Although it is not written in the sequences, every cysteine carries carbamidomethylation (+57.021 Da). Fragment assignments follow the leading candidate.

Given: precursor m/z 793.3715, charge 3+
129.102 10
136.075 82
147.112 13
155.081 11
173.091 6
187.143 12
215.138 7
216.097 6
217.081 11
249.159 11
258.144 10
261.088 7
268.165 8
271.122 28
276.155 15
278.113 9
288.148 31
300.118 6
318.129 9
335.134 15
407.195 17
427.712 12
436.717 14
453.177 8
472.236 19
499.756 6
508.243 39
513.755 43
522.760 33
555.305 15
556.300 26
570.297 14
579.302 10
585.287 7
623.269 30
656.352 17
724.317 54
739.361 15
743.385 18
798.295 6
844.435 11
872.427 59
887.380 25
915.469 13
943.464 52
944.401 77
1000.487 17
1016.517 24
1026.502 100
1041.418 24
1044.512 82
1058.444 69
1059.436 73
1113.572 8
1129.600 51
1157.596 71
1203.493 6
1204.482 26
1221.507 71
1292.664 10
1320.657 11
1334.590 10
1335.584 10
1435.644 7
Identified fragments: y1 +K at 147.112; y2 +E at 276.155; y3 +M at 407.195; y4 +T at 508.243; y5 +D at 623.269; y6 +T at 724.317; y7 +Y at 887.380; y8 +G at 944.401; y9 +N at 1058.444; y10 +Y at 1221.507; y11 +L at 1334.590; y12 +T at 1435.644; b2 +MR at 288.148; b5 +PGL at 555.305; b6 +T at 656.352; b7 +S at 743.385; b8 +E at 872.427; b8(2+) at 436.717; b9 +A at 943.464; b9(2+) at 472.236; b10 +T at 1044.512; b10(2+) at 522.760; b11 +L at 1157.596; b11(2+) at 579.302; b12 +Y at 1320.657; y1-H2O at 129.102; y2-H2O at 258.144; y9-NH3 at 1041.418; y10-H2O at 1203.493; y10-NH3 at 1204.482; b2-NH3 at 271.122; b8-H2O(2+) at 427.712; b10-H2O at 1026.502; b10-H2O(2+) at 513.755; b11-H2O(2+) at 570.297; a8 at 844.435; a9 at 915.469; a10 at 1016.517; a11 at 1129.600; a12 at 1292.664; internal-PG at 155.081; internal-AT at 173.091; internal-LT-CO at 187.143; internal-LT at 215.138; internal-SE at 217.081; internal-ME at 261.088; internal-PGL at 268.165; internal-YN at 278.113; internal-TSE-H2O at 300.118; internal-TSE at 318.129; internal-YNG at 335.134; internal-PGLTSE at 585.287; immonium Y at 136.075; y11 iso1 at 1335.584
Rank 1: MRPGLTSEATLYNGYTDTMEK (99%)
Molecular formula: C101H160N26O36S2
Precursor error: -0.1 ppm
Matched intensity: 89%
Bond coverage: 17 of 20
Observed mass: 2377.093 Da
Residues the ladder does not order: M1-R2, P3-L5

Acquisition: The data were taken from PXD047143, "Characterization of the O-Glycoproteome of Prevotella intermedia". Origin (species): Prevotella intermedia ATCC 25611 = DSM 20706. Recorded for this sample: strain: ATCC 25611. The digest was prepared with trypsin. The instrument in this experiment was Orbitrap Fusion Lumos.